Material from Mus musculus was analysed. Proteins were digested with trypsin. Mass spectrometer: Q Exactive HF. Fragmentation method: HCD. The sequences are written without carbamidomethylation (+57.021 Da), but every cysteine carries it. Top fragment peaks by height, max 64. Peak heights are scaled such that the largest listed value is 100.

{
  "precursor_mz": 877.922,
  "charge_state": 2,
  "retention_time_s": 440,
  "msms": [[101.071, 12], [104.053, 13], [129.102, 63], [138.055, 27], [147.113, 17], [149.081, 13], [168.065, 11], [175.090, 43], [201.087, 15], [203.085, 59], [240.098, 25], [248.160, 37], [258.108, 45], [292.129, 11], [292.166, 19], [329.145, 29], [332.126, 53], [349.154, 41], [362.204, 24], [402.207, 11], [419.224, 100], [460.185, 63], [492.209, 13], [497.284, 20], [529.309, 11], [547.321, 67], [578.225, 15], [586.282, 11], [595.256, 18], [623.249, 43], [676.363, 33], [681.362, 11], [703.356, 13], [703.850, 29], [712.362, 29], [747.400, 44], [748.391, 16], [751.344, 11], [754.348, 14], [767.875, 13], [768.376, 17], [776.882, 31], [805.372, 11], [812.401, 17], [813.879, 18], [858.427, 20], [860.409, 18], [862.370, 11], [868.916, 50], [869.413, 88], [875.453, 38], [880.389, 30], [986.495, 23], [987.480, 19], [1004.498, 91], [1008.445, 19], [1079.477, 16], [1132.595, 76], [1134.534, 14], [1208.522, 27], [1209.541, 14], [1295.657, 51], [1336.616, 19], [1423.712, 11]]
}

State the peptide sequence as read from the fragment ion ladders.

The 2+ precursor ion, m/z 877.922, has neutral mass 1753.829 Da.

The y series goes from the C-terminus, and its starting value is water plus a proton (19.018):
y1 147.113: +128.095 = K
y2 248.160: +101.047 = T
y3 362.204: +114.044 = N
y4 419.224: +57.020 = G
y5 547.321: +128.097 = K
y6 676.363: +129.042 = E
y7 747.400: +71.037 = A
y8 875.453: +128.053 = Q
y9 1004.498: +129.045 = E
y10 1132.595: +128.097 = K
y11 1295.657: +163.062 = Y
y12 1423.712: +128.055 = Q
MH+ minus the last y ion: 331.12 = residues not identified by this step

b series from the N-terminal end, starting value H+ (1.007):
b2 203.085: +202.078 = a mass that would fit A + M, or D + S, or T + T
b3 332.126: +129.041 = E
b4 460.185: +128.059 = Q
b5 623.249: +163.064 = Y
b6 751.344: +128.095 = K
b7 880.389: +129.045 = E
b8 1008.445: +128.056 = Q
b9 1079.477: +71.032 = A
b10 1208.522: +129.045 = E
b11 1336.616: +128.094 = K

Partial sequence: <202.078>EQYKEQAEKGNTK.

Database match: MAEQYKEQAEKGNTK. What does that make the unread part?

- MA: calculated 202.078, observed 202.078
The peptide's calculated mass is 1753.830 Da.

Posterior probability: 99%
Peaks accounted for:
147.113,y1
248.160,y2
362.204,y3
419.224,y4
547.321,y5
676.363,y6
747.400,y7
875.453,y8
1004.498,y9
1132.595,y10
1295.657,y11
1423.712,y12
712.362,y12²⁺
776.882,y13²⁺
812.401,y14²⁺
203.085,b2
332.126,b3
460.185,b4
623.249,b5
751.344,b6
880.389,b7
1008.445,b8
1079.477,b9
1208.522,b10
1336.616,b11
754.348,b13²⁺
129.102,y1-H2O
529.309,y5-H2O
858.427,y8-NH3
986.495,y9-H2O
987.480,y9-NH3
703.356,y12-H2O²⁺
703.850,y12-NH3²⁺
767.875,y13-H2O²⁺
768.376,y13-NH3²⁺
862.370,b7-H2O
175.090,a2
595.256,a5
868.916,p-H2O²⁺
869.413,p-NH3²⁺
201.087,internal AE
240.098,internal EQ-H2O
258.108,internal EQ
292.129,internal QY
292.166,internal YK
329.145,internal AEQ
492.209,internal AEQY
101.071,imm. Q
104.053,imm. M